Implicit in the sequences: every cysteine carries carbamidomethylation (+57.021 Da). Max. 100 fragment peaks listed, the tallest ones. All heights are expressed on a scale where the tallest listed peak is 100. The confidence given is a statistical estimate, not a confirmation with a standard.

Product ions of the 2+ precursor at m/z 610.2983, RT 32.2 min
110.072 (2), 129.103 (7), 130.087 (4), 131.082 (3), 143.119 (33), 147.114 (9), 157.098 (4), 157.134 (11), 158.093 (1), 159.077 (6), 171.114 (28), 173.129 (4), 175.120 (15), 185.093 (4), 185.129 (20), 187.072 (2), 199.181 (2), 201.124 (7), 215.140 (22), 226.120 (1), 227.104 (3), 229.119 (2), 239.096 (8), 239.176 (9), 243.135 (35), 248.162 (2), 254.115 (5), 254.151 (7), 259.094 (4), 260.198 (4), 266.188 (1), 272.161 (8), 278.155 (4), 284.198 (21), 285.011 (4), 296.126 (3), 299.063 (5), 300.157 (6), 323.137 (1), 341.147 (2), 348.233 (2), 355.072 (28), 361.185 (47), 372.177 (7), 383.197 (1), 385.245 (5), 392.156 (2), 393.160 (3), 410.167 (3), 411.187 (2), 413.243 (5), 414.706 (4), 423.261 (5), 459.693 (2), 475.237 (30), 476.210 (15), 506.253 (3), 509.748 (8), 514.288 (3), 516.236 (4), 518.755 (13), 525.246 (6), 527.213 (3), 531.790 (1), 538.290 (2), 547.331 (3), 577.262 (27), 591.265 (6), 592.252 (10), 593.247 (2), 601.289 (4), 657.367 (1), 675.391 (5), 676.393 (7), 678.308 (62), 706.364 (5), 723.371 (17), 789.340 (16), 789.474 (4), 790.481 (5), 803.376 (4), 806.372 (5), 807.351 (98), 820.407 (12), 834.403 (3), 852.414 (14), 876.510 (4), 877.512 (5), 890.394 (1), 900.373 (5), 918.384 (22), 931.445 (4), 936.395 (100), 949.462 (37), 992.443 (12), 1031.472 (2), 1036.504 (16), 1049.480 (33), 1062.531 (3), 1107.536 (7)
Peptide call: GLLEETTDGER
Chance of being right: 0.99
Alternatives: n/a
PTMs: none; Elemental formula: C49H82N14O22; Monoisotopic mass: 1218.5728 Da; Error: +7.6 ppm; Matched intensity: 58%; Source protein: Spermine oxidase (SMOX, Q9NWM0); Species: Homo sapiens; Precursor neutral mass: 1218.582 Da
Annotation: 936.395: y8; 807.351: y7; 678.308: y6; 361.185: y3; 243.135: int LE; 1049.480: y9; 143.119: a2; 171.114: b2; 577.262: y5; 215.140: int LE-CO; 918.384: y8-H2O; 284.198: b3; 789.340: y7-H2O; 476.210: y4; 175.120: y1; 372.177: int LEE; 159.077: int GE-CO; 525.246: y9(2+); 385.245: a4; 413.243: b4; 601.289: p-H2O(2+); 516.236: y9-H2O(2+); 259.094: int EE; 187.072: int GE; 1031.472: y9-H2O; 459.693: y8-H2O(2+); 266.188: b3-H2O; 158.093: y1-NH3

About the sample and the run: organism=Homo sapiens. The method of fragmentation was HCD.